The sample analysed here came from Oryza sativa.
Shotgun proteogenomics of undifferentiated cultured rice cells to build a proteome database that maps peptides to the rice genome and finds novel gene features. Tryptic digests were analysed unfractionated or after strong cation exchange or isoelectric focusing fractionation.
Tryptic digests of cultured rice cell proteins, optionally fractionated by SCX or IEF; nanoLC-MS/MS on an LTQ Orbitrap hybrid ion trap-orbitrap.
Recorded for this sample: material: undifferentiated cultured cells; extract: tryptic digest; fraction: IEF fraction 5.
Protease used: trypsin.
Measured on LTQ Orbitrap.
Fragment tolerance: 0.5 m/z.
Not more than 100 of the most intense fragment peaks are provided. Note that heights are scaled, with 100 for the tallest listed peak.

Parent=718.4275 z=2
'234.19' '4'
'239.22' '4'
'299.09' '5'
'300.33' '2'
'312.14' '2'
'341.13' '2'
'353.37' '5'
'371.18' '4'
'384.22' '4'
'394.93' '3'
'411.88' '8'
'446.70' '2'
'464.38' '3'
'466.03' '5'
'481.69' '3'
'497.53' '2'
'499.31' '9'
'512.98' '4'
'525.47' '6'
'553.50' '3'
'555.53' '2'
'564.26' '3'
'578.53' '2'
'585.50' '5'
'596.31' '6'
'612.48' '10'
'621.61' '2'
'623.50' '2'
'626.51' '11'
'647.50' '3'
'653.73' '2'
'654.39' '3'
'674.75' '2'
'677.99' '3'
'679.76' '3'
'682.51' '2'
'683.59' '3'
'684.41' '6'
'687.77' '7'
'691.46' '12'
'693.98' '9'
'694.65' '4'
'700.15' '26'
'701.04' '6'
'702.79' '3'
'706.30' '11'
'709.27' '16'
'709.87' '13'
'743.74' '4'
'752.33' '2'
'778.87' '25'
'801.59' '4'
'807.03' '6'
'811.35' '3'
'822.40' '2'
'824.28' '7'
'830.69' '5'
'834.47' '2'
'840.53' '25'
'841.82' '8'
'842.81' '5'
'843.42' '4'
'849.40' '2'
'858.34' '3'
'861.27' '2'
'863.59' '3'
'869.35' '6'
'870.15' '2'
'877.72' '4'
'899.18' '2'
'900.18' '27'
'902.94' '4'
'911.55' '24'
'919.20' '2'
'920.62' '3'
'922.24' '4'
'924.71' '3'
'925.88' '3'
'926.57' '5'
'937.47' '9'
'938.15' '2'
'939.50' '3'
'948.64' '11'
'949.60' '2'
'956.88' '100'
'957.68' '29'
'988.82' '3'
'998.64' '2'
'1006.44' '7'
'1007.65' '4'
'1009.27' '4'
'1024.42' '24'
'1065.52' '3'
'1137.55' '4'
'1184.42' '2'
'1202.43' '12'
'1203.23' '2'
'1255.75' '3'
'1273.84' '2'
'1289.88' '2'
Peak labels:
  234.19 y2
  299.09 b3
  371.18 y3
  384.22 a4
  411.88 y7-H2O++ or b4
  499.31 y4
  596.31 b6
  612.48 y5
  626.51 y11++
  709.27 p-H2O++
  822.40 y7-H2O
  824.28 b8
  840.53 y7
  911.55 y8
  937.47 b9
  1006.44 y9-H2O
  1024.42 y9
  1065.52 b10
  1137.55 y10
  1202.43 b11
Best hit: ALNILADILQHSK (secure, 99%)
Mods: none
Chemical formula: C64H110N18O19
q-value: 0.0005
Precursor neutral mass: 1434.840 Da
Residues the ladder does not order: A1-L2, D7-I8, S12-K13